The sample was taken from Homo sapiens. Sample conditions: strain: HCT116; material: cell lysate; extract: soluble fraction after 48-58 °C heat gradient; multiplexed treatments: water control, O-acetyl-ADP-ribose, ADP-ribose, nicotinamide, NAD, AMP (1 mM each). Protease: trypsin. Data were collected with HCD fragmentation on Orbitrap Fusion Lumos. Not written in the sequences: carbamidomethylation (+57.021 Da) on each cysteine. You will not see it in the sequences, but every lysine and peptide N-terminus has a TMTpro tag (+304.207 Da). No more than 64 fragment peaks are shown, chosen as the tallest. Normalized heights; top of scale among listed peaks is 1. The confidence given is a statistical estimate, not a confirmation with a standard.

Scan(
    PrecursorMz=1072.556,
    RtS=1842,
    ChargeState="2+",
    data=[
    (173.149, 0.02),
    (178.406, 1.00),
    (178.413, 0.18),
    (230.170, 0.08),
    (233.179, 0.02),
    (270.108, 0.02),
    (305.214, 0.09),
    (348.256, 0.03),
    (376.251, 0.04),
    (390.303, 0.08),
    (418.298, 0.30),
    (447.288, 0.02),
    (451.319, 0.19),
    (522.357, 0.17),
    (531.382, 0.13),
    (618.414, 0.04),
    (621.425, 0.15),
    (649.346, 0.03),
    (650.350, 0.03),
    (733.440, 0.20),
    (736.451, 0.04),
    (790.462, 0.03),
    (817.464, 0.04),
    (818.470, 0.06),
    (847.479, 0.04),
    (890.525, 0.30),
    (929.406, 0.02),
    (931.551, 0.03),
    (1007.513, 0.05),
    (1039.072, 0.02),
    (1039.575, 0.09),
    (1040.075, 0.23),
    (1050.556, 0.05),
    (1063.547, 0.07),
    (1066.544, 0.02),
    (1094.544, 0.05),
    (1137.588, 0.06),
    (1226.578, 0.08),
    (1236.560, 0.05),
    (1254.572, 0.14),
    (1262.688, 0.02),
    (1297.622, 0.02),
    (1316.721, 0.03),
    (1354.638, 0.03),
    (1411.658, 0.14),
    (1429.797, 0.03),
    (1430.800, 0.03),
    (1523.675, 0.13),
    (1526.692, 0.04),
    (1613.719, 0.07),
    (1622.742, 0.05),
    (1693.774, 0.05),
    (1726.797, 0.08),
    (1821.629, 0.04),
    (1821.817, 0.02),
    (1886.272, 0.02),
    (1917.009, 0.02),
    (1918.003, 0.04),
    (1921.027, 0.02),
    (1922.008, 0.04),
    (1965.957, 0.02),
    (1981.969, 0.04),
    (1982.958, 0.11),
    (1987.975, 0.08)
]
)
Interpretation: IISDGGCSCPGDVAK (near certain, 99%)
Modified residues: only the fixed ones; Elemental formula: C77[13C]14H152N20[15N]4O30S2; Share of listed intensity explained: 54%; Bond coverage: 13 of 14; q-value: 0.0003; Protein's organism: Homo sapiens; Cleavage: one end was not made by the enzyme
Peak identities: 418.30 b1 | 890.53 y6 | 733.44 b4 | 451.32 y1 | 522.36 y2 | 621.43 y3 | 1254.57 b9 | 1411.66 y11 | 1523.68 b12 | 531.38 b2 | 305.21 tag ion | 1726.80 y14 | 390.30 a1 | 1226.58 a9 | 1613.72 y13 | 1063.55 precursor-H2O(2+) | 1137.59 y8 | 1622.74 b13 | 1094.54 b8 | 1050.56 y7 | 1007.51 b7 | 1693.77 b14 | 1236.56 b9-H2O | 736.45 y4 | 847.48 b6 | 618.41 b3 | 1526.69 y12 | 1354.64 y10 | 790.46 b5 | 270.11 int PGD | 1297.62 y9 | 1066.54 a8